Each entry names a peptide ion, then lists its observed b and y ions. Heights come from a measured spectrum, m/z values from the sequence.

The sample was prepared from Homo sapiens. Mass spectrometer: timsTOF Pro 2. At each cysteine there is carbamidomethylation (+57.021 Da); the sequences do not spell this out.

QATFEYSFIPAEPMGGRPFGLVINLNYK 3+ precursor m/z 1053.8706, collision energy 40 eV
```
424.2191;100 [y3],
537.3031;47 [y4],
577.2617;22 [b5],
639.3663;44 [y11^2],
740.3250;25 [b6],
827.3570;42 [b7],
863.4985;12 [y7],
888.4849;75 [y16^2],
953.0062;11 [y17^2],
974.4254;42 [b8],
988.5248;57 [y18^2],
990.4697;57 [b18^2],
1033.6040;11 [y9],
1037.0511;69 [y19^2],
1064.0039;31 [b19^2],
1087.5095;23 [b9],
1093.5931;67 [y20^2],
1167.1273;11 [y21^2],
1184.5623;46 [b10],
1210.6434;47 [y22^2],
1277.7252;23 [y11],
1292.1750;58 [y23^2],
1356.6963;34 [y24^2],
1384.6420;23 [b12],
1430.2306;45 [y25^2],
1480.7544;12 [y26^2]
```

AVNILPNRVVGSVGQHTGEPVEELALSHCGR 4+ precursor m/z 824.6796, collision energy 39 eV
```
285.1557;68 [b3],
365.1767;100 [y6^2],
392.1711;9 [y3],
398.2398;73 [b4],
400.6952;47 [y7^2],
457.2373;20 [y8^2],
489.2982;60 [b9^2],
511.3239;11 [b5],
521.7585;26 [y9^2],
529.2300;44 [y4],
538.8324;71 [b10^2],
567.3431;26 [b11^2],
586.2798;58 [y10^2],
610.8591;75 [b12^2],
616.2620;46 [y5],
660.3933;29 [b13^2],
684.3405;50 [y12^2],
729.3461;49 [y6],
777.3725;9 [y14^2],
800.3832;57 [y7],
827.8963;58 [y15^2],
871.9866;34 [b17^2],
896.4258;42 [y16^2],
900.4974;9 [b18^2],
913.4672;40 [y8],
960.4551;9 [y17^2],
965.0187;52 [b19^2],
977.5891;21 [b9],
1013.5450;11 [b20^2],
1042.5099;42 [y9],
1063.0792;29 [b21^2],
1076.6575;10 [b10],
1110.5267;41 [y21^2],
1127.6006;31 [b22^2],
1133.6790;24 [b11],
1171.5525;9 [y10],
1192.1218;50 [b23^2],
1220.7109;21 [b12],
1248.6639;23 [b24^2],
1284.1825;26 [b25^2],
1319.7794;29 [b13],
1376.8009;37 [b14],
1504.8595;9 [b15],
1654.7854;41 [y15]
```

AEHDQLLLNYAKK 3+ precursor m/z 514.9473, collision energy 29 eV
```
275.2078;13 [y2],
338.1459;3 [b3],
346.2449;19 [y3],
368.7213;16 [y6^2],
453.1729;13 [b4],
509.3082;15 [y4],
581.2314;100 [b5],
599.2986;6 [b10^2],
623.3511;28 [y5],
694.3155;35 [b6],
736.4352;35 [y6],
807.3995;22 [b7],
849.5193;11 [y7],
920.4836;9 [b8],
962.6033;7 [y8],
1034.5265;13 [b9]
```

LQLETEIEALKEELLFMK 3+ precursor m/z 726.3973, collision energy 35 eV
```
242.1499;27 [b2],
355.2340;55 [b3],
425.2217;34 [y3],
484.2766;37 [b4],
538.3058;45 [y4],
651.3898;92 [y5],
732.4125;34 [y12^2],
763.9011;35 [b13^2],
827.4509;28 [b7],
847.4577;24 [y14^2],
911.9790;63 [y15^2],
968.5210;100 [y16^2],
1016.0396;52 [b17^2],
1032.5503;39 [y17^2],
1037.5699;43 [y8],
1221.6912;59 [y10],
1463.8179;34 [y12]
```

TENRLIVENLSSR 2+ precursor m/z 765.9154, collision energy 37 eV
```
576.3100;57 [y5],
727.4097;34 [b6],
804.4210;43 [y7],
826.4781;38 [b7],
955.5208;40 [b8],
1030.5891;100 [y9],
1069.5636;17 [b9],
1269.6797;60 [b11]
```

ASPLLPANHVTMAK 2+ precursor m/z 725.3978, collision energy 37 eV
```
218.1499;24 [y2],
256.1292;40 [b3],
349.1904;19 [y3],
369.2133;37 [b4],
450.2381;31 [y4],
482.2973;13 [b5],
549.3065;13 [y5],
800.4083;20 [y7],
871.4454;19 [y8],
901.4890;13 [b9],
968.4982;100 [y9],
1081.5823;14 [y10],
1101.6051;13 [b11],
1232.6456;14 [b12],
1303.6827;12 [b13]
```

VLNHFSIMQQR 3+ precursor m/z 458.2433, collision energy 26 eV
```
431.2361;100 [y3],
464.2616;37 [b4],
523.7637;39 [y8^2],
562.2766;17 [y4],
611.3300;14 [b5],
637.3271;83 [y10^2],
675.3607;59 [y5],
698.3621;63 [b6],
762.3927;56 [y6],
909.4611;40 [y7],
1046.5200;37 [y8],
1160.5630;30 [y9]
```